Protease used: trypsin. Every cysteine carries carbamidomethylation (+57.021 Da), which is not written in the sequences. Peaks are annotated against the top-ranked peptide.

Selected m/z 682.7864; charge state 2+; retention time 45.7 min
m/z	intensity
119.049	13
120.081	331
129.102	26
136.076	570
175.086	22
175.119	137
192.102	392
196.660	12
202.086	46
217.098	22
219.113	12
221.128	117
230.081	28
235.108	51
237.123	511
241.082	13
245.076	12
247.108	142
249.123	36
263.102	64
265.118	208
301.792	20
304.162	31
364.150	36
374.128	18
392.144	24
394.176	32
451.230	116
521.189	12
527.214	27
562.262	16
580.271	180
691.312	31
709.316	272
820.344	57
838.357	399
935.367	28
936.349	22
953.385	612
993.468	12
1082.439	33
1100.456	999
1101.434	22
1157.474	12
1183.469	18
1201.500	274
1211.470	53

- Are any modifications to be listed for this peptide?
  None.

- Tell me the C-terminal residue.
  R (arginine).

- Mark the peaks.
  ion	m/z
y1+	175.12
y2+	304.16
y3+	451.23
y4+	580.27
y5+	709.32
y6+	838.36
y7+	953.39
y8+	1100.46
y9+	1201.50
b2+	265.12
b4+	527.21
y4-H2O+	562.26
y6-H2O+	820.34
y7-H2O+	935.37
y8-H2O+	1082.44
b2-H2O+	247.11
b3-H2O+	394.18
a2+	237.12
TF-CO internal	221.13
FD-CO internal	235.11
DE internal	245.08
TF internal	249.12
FD internal	263.10
TFD internal	364.15
FDE internal	392.14
FDEE internal	521.19
immonium F	120.08
immonium Y	136.08

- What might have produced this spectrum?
  YTFDEEEFER 99%

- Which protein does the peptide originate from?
  PWP1 protein (SMACR_04289, A0A8S9A4A9), residues 22 to 31.

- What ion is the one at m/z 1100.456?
  m/z 1100.456 is y8+: the last 8 residues (FDEEEFER), charge 1+.

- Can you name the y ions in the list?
  y1, y2, y3, y4, y5, y6, y7, y8 and y9.

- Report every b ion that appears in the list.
  b2 and b4.